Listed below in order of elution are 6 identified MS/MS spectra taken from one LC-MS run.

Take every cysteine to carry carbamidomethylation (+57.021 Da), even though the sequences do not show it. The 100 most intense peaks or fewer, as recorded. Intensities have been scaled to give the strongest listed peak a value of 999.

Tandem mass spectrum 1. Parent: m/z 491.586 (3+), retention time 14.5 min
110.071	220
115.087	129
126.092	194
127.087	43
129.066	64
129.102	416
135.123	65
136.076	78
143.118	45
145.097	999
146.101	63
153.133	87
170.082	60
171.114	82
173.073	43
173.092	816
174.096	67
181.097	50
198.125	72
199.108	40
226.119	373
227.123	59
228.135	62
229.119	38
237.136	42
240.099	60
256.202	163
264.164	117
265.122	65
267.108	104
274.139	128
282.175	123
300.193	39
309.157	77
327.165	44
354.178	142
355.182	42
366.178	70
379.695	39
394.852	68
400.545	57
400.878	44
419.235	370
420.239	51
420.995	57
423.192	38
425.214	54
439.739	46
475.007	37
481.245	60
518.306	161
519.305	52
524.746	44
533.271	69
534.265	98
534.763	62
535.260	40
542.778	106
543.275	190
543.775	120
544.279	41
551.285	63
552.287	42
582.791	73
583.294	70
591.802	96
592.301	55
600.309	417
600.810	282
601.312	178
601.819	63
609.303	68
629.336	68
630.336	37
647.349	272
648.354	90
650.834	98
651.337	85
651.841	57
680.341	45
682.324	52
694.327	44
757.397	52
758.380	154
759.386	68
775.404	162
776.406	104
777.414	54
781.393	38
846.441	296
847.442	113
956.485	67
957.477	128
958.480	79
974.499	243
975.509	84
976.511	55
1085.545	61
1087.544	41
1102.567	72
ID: TATPQQAQEVHEK(+6) 0.99
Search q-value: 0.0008 | Protein match: Triosephosphate isomerase (Tpi1, P17751) | Species: Mus musculus | Order not shown by the fragments: T1-A2
Assignments: 110.071 (immonium H), 135.123 (y1-H2O), 145.097 (a2), 146.101 (a2 13C), 153.133 (y1), 171.114 (int TP-CO), 173.092 (b2), 174.096 (b2 13C), 181.097 (int TP-H2O), 198.125 (int PQ-CO), 199.108 (int TP), 226.119 (int PQ), 227.123 (int PQ 13C), 229.119 (int EV), 237.136 (int VH), 264.164 (y2-H2O), 267.108 (int HE), 274.139 (b3), 282.175 (y2), 309.157 (int TPQ-H2O), 327.165 (int TPQ), 354.178 (int PQQ), 355.182 (int PQQ 13C), 366.178 (int EVH), 379.695 (y6-NH3 2+), 400.545 (y10 3+), 400.878 (y10 3+ 13C), 419.235 (y3), 420.239 (y3 13C), 425.214 (int PQQA), 481.245 (b5-H2O), 518.306 (y4), 519.305 (y4 13C), 542.778 (y9-H2O 2+), 543.275 (y9-NH3 2+), 543.775 (y9-NH3 2+ 13C), 544.279 (y9-NH3 2+ 13C2), 591.802 (y10-NH3 2+), 592.301 (y10-NH3 2+ 13C), 600.309 (y10 2+), 600.810 (y10 2+ 13C), 601.312 (y10 2+ 13C2), 601.819 (y10 2+ 13C3), 609.303 (b6-H2O), 629.336 (y5-H2O), 630.336 (y5-H2O 13C), 647.349 (y5), 648.354 (y5 13C), 650.834 (y11 2+), 651.337 (y11 2+ 13C), 651.841 (y11 2+ 13C2), 680.341 (b7-H2O), 757.397 (y6-H2O), 758.380 (y6-NH3), 759.386 (y6-NH3 13C), 775.404 (y6), 776.406 (y6 13C), 777.414 (y6 13C2), 846.441 (y7), 847.442 (y7 13C), 956.485 (y8-H2O), 957.477 (y8-NH3), 958.480 (y8-NH3 13C), 974.499 (y8), 975.509 (y8 13C), 976.511 (y8 13C2), 1102.567 (y9)

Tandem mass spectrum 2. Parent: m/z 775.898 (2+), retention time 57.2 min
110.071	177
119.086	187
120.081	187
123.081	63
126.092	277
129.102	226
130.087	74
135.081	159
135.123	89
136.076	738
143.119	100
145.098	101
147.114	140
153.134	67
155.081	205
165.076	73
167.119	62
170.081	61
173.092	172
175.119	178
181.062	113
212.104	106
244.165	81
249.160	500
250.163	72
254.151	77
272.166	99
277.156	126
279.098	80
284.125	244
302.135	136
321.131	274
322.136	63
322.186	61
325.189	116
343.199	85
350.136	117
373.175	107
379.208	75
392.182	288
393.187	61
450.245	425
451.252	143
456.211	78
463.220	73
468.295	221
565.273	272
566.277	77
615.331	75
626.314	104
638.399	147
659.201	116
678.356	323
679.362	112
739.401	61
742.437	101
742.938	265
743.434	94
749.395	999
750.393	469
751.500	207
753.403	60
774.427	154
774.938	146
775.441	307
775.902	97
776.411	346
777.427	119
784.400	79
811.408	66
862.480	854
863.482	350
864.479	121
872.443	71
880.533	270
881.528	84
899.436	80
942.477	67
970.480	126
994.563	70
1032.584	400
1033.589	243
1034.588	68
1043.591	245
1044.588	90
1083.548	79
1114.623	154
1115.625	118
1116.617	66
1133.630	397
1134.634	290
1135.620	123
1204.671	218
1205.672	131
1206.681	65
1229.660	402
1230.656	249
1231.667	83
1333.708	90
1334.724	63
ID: ATEATK(mal)IAIDAGFR isolated at M+1 0.90
Order not shown by the fragments: A1-T2, T5-K6
Assignments: 120.081 (immonium F), 145.098 (a2), 155.081 (b2-H2O), 173.092 (b2), 175.119 (y1), 284.125 (b3-H2O), 302.135 (b3), 322.186 (y2), 373.175 (b4), 379.208 (y3), 450.245 (y4), 451.252 (y4 13C), 456.211 (b5-H2O), 565.273 (y5), 566.277 (y5 13C), 678.356 (y6), 679.362 (y6 13C), 749.395 (y7), 750.393 (y7 13C), 862.480 (y8), 863.482 (y8 13C), 864.479 (y8 13C2), 872.443 (b8)

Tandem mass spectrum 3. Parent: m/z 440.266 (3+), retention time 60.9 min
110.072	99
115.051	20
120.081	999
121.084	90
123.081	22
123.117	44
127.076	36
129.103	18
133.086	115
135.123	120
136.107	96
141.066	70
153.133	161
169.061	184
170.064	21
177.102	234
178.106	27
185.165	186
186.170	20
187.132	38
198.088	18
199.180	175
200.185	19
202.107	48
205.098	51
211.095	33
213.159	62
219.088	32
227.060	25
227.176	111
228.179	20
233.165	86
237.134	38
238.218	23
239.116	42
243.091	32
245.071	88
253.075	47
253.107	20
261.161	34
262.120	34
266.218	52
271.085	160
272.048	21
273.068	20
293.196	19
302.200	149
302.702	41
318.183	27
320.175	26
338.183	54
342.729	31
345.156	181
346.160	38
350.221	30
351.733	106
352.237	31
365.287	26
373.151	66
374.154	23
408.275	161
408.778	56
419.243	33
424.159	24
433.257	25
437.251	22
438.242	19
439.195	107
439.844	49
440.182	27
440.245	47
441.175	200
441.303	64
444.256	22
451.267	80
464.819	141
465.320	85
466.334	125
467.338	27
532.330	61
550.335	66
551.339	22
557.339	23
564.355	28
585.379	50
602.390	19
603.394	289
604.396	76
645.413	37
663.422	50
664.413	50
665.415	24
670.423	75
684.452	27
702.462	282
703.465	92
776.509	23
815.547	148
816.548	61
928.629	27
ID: EGGFLLVHTVLK(+6) 0.99
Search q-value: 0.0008 | Protein match: Fatty acid synthase (Fasn, P19096) | Species: Mus musculus | Order not shown by the fragments: E1-F4
Assignments: 110.072 (immonium H), 115.051 (int GG), 120.081 (immonium F), 121.084 (immonium F 13C), 135.123 (y1-H2O), 136.107 (y1-NH3), 153.133 (y1), 169.061 (b2-H2O), 170.064 (b2-H2O 13C), 177.102 (int GF-CO), 178.106 (int GF-CO 13C), 185.165 (int LV-CO), 186.170 (int LV-CO 13C), 199.180 (int LL-CO), 200.185 (int LL-CO 13C), 205.098 (int GF), 213.159 (int LV), 227.176 (int LL), 228.179 (int LL 13C), 233.165 (int FL-CO), 237.134 (int VH), 239.116 (int HT), 261.161 (int FL), 262.120 (int GGF), 266.218 (y2), 293.196 (y5-H2O 2+), 302.200 (y5 2+), 302.702 (y5 2+ 13C), 318.183 (int GFL), 320.175 (int VHT-H2O), 338.183 (int VHT), 342.729 (y6-H2O 2+), 350.221 (int LVH), 351.733 (y6 2+), 352.237 (y6 2+ 13C), 365.287 (y3), 373.151 (b4-H2O), 374.154 (b4-H2O 13C), 408.275 (y7 2+), 408.778 (y7 2+ 13C), 437.251 (int VHTV), 451.267 (int LVHT), 464.819 (y8 2+), 465.320 (y8 2+ 13C), 466.334 (y4), 467.338 (y4 13C), 585.379 (y5-H2O), 603.394 (y5), 604.396 (y5 13C), 684.452 (y6-H2O), 702.462 (y6), 703.465 (y6 13C), 815.547 (y7), 816.548 (y7 13C), 928.629 (y8)

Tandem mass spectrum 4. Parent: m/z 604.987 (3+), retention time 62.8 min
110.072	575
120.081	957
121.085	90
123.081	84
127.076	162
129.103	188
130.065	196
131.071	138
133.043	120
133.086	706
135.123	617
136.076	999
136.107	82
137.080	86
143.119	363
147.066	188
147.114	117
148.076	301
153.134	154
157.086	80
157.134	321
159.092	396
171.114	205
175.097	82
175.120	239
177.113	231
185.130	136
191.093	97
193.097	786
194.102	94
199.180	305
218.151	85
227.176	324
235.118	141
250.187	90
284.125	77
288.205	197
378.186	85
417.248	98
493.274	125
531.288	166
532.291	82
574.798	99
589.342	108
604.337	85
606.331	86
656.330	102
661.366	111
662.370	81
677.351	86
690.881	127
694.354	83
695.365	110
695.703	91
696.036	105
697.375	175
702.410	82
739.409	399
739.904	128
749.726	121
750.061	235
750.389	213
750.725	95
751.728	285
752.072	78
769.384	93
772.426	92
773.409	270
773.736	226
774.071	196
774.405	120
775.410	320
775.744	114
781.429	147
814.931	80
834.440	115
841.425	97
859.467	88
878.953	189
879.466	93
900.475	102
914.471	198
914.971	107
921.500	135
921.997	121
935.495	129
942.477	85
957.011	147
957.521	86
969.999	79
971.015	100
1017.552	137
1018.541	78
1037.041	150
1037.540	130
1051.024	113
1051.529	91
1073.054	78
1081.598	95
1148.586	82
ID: ALFGLYMSASHIASNPK(+6) 0.90
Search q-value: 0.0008 | Protein match: ER membrane protein complex subunit 2 (Emc2, Q9CRD2) | Species: Mus musculus | Order not shown by the fragments: A1-L2, F3-L5, S8-A9, S10-N15
Assignments: 110.072 (immonium H), 120.081 (immonium F), 121.085 (immonium F 13C), 135.123 (y1-H2O), 136.076 (immonium Y), 136.107 (y1-NH3), 137.080 (immonium Y 13C), 153.134 (y1), 157.134 (a2), 185.130 (b2), 250.187 (y2), 574.798 (y11 2+), 656.330 (y12 2+), 859.467 (y8), 1017.552 (y10), 1148.586 (y11)

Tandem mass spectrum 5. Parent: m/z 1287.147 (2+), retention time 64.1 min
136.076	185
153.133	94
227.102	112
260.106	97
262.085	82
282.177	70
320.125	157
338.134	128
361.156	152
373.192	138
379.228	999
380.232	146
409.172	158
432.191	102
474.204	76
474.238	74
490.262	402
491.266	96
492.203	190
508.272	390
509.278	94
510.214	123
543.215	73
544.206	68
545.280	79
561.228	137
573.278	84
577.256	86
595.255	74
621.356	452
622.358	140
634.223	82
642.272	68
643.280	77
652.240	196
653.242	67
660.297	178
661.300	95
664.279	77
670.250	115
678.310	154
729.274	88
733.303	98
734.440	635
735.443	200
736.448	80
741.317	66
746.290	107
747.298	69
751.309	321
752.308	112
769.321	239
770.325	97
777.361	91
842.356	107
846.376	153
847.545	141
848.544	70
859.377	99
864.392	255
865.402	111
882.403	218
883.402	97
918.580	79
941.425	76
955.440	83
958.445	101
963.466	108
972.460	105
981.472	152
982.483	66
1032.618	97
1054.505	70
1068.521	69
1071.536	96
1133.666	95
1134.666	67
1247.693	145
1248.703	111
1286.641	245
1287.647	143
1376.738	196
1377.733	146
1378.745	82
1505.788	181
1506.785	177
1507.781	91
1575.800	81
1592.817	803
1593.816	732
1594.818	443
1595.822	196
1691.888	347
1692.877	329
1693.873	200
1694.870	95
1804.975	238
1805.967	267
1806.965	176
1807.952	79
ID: SSYATCVLVSEENTNAIIIEPEK(+6) 0.99
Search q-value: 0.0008 | Order not shown by the fragments: S1-Y3, T14-I17
Assignments: 136.076 (immonium Y), 153.133 (y1), 227.102 (int EP), 260.106 (int CV), 262.085 (int TC), 282.177 (y2), 320.125 (b3-H2O), 338.134 (b3), 361.156 (int TCV), 373.192 (int CVL), 379.228 (y3), 380.232 (y3 13C), 409.172 (b4), 432.191 (int ATCV), 474.238 (int TCVL), 490.262 (y4-H2O), 491.266 (y4-H2O 13C), 492.203 (b5-H2O), 508.272 (y4), 509.278 (y4 13C), 510.214 (b5), 621.356 (y5), 622.358 (y5 13C), 652.240 (b6-H2O), 653.242 (b6-H2O 13C), 670.250 (b6), 734.440 (y6), 735.443 (y6 13C), 736.448 (y6 13C2), 751.309 (b7-H2O), 752.308 (b7-H2O 13C), 769.321 (b7), 770.325 (b7 13C), 864.392 (b8-H2O), 865.402 (b8-H2O 13C), 882.403 (b8), 883.402 (b8 13C), 963.466 (b9-H2O), 981.472 (b9), 982.483 (b9 13C), 1133.666 (y10), 1134.666 (y10 13C), 1247.693 (y11), 1248.703 (y11 13C), 1376.738 (y12), 1377.733 (y12 13C), 1378.745 (y12 13C2), 1505.788 (y13), 1506.785 (y13 13C), 1507.781 (y13 13C2), 1575.800 (y14-NH3), 1592.817 (y14), 1593.816 (y14 13C), 1594.818 (y14 13C2), 1595.822 (y14 13C3), 1691.888 (y15), 1804.975 (y16), 1805.967 (y16 13C), 1806.965 (y16 13C2)

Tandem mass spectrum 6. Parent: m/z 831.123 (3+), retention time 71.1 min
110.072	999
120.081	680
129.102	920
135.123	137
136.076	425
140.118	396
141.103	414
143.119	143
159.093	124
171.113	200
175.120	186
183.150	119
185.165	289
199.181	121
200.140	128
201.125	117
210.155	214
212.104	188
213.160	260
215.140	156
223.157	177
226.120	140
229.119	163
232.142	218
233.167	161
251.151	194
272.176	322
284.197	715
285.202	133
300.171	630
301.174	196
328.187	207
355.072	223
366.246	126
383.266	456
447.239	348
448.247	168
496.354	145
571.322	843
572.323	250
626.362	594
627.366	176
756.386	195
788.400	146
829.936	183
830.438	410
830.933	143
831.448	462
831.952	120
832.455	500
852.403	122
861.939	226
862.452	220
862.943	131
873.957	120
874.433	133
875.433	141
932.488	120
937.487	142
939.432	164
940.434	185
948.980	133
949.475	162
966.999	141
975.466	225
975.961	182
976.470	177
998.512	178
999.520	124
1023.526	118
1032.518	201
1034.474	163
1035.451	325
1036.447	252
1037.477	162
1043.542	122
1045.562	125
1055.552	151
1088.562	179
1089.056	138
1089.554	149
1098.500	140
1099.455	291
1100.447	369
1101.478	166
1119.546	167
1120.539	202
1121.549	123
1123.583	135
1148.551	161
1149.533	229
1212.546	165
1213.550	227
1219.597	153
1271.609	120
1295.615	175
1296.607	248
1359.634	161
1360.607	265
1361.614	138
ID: GLIVIVSSPGGLQHM(ox)FNVPYGVGK(+6) 0.99
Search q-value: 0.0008 | Protein match: Dehydrogenase/reductase SDR family member 1 (Dhrs1, Q99L04) | Species: Mus musculus | Order not shown by the fragments: G1-L2, P9-G11, L12-V18, P19-Y20, G21-V22, G23-K24
Assignments: 110.072 (immonium H), 120.081 (immonium F), 135.123 (y1-H2O), 136.076 (immonium Y), 143.119 (a2), 171.113 (b2), 210.155 (y2), 212.104 (int PGG), 284.197 (b3), 285.202 (b3 13C), 366.246 (y4), 383.266 (b4), 496.354 (b5), 626.362 (y6), 627.366 (y6 13C), 756.386 (y13 2+), 861.939 (y16 2+), 948.980 (y18 2+), 949.475 (y18 2+ 13C), 998.512 (y19 2+)

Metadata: Species sampled: Mus musculus. The study asks how the mitochondrial enzyme ACSF3 drives daily rhythms of protein lysine malonylation and hepatic metabolism. Livers from control shRNA and Acsf3 knockdown mice were collected around the clock, spiked with a common heavy SILAC liver reference, and malonylated peptides were enriched and quantified. Liver extracts in 8 M urea with inhibitors, mixed with heavy SILAC reference, reduced, alkylated, LysC/trypsin digested, HLB desalted; anti-malonyl-lysine immunoaffinity enrichment; nanoLC C18 90-min gradient on Orbitrap Exploris 480. Proteins were digested with trypsin. Instrument used: Orbitrap Exploris 480. Fragmentation used: HCD.